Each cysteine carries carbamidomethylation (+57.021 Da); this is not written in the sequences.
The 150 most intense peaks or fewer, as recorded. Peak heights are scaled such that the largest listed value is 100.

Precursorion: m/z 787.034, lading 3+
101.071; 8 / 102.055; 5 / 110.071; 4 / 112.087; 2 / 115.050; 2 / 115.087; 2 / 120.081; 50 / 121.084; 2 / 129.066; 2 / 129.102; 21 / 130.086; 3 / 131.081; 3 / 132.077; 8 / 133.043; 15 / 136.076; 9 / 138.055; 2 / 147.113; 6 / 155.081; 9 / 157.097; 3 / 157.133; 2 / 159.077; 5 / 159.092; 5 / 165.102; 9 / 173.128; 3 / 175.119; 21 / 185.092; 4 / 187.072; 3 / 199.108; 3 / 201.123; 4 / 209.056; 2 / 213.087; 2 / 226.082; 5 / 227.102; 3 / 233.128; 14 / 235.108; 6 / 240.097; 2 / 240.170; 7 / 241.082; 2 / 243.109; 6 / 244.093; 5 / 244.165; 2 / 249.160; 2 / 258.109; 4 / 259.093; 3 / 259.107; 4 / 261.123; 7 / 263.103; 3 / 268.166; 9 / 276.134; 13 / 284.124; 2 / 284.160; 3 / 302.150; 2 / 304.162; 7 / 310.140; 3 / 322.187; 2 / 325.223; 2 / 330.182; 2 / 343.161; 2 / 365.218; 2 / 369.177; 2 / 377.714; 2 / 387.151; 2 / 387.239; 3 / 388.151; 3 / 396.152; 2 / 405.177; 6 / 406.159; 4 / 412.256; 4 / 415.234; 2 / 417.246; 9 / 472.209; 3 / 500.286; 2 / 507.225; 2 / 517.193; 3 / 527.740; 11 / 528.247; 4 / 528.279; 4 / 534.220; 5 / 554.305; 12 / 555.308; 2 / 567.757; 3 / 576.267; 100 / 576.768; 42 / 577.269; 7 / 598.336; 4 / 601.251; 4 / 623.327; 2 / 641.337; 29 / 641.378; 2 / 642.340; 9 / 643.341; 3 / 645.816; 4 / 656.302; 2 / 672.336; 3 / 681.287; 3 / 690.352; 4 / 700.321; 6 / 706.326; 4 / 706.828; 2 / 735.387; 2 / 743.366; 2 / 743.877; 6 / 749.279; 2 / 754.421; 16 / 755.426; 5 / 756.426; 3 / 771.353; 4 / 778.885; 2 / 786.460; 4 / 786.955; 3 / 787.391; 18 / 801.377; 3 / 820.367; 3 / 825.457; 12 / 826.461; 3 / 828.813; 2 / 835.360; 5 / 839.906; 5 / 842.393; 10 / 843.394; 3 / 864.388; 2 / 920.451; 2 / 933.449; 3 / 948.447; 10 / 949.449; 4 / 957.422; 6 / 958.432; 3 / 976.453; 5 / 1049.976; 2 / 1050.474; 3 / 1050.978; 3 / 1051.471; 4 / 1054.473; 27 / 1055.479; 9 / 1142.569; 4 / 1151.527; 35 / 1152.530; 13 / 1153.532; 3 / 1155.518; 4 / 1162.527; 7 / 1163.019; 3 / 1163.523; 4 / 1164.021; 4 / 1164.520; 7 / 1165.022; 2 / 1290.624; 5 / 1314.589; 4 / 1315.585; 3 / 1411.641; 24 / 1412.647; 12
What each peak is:
y10 2+	576.267
immonium F	120.081
y10 2+ isotope	576.768
y10	1151.527
y9	1054.473
y12	1411.641
y1	175.119
immonium C(cam)	133.043
int PY-CO	233.128
y10 isotope	1152.530
b2	276.134
y12 isotope	1412.647
y9 2+	527.740
y7	842.393
b8	948.447
int PGI	268.166
int PG	155.081
immonium Y	136.076
y9 isotope	1055.479
immonium Q	101.071
y10 2+ 2nd isotope	577.269
int PY	261.123
y5	700.321
b3	405.177
y8	957.422
b4	534.220
int DA-CO	159.077
b7	835.360
immonium E	102.055
y15 2+	839.906
b2-NH3	259.107
int PD-CO	185.092
int PGIPY	528.279
y12 2+	706.326
y6	771.353
immonium H	110.071
int QE	258.109
y11	1314.589
y4	601.251
y9 2+ isotope	528.247
int EEF	406.159
b8 isotope	949.449
y7 isotope	843.394
int DA	187.072
int EE	259.093
y3	472.209
b3-NH3	388.151
int PPD	310.140
y10-NH3 2+	567.757
b5	681.287
y11 isotope	1315.585
b4-NH3	517.193
y10 2nd isotope	1153.532
y8 isotope	958.432
int PD	213.087
int FPGI	415.234
int PGIP	365.218
int QEE	387.151
immonium F isotope	121.084
a8	920.451
int EE-H2O	241.082
int QE-H2O	240.097
int PDA	284.124
immonium R-NH3	112.087
y12 2+ isotope	706.828
int FPG	302.150
Putative peptide: FQEEFPGIPYPPDAAVECHR, 99%
Chemical formula: C107H151N27O32S
Calculated mass: 2358.0739 Da
Intensity explained: 61%
Cleavages seen: 16 of 19
Measured neutral mass: 2358.080 Da
Peptide ends: one end was not made by the enzyme
Order taken from the database: F1-Q2, P6-G7, C18-H19

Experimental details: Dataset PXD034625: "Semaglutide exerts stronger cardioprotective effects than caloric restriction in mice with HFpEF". This sample is of Mus musculus origin. Sample details: material: blood plasma. Digestion protease: trypsin. Fragmented using HCD.